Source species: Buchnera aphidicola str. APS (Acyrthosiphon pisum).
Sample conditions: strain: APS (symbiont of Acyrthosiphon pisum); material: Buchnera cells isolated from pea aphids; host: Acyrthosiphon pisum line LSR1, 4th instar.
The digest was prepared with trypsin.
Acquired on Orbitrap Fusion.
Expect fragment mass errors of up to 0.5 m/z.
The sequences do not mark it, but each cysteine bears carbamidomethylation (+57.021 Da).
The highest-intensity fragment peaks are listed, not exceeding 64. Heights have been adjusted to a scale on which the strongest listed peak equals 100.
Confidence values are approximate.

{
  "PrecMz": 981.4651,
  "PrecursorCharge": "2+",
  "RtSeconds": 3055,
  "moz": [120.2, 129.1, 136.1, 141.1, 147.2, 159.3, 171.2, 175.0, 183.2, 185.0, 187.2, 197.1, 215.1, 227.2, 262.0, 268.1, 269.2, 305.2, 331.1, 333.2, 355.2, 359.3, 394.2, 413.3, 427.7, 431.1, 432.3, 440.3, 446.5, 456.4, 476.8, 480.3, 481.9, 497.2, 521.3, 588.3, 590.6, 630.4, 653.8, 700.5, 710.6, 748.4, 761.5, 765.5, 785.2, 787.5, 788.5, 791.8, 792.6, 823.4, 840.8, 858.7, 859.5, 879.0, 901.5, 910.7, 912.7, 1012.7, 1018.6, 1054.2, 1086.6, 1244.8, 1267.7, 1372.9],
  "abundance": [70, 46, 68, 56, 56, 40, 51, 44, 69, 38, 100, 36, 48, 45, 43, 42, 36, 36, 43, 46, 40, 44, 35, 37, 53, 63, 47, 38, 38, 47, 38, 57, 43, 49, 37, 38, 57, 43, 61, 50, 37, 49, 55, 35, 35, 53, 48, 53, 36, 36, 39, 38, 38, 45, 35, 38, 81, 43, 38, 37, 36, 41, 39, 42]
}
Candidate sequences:
#1 TCTNIQSAWLSGYFWK (prob. 0.99)
PTMs: only the fixed ones
Share of listed intensity explained: 22%
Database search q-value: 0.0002
Source protein: Sulfite reductase [NADPH] flavoprotein alpha-component (cysJ, P57503)
Position in protein: 27-42
Assignments: 120.2 is F immonium | 129.1 is y1-H2O | 136.1 is Y immonium | 147.2 is y1 | 159.3 is W immonium | 262.0 is b2 | 333.2 is y2 | 480.3 is y3 | 700.5 is y5 | 787.5 is y6 | 1086.6 is y8 | 1244.8 is y10 | 1372.9 is y11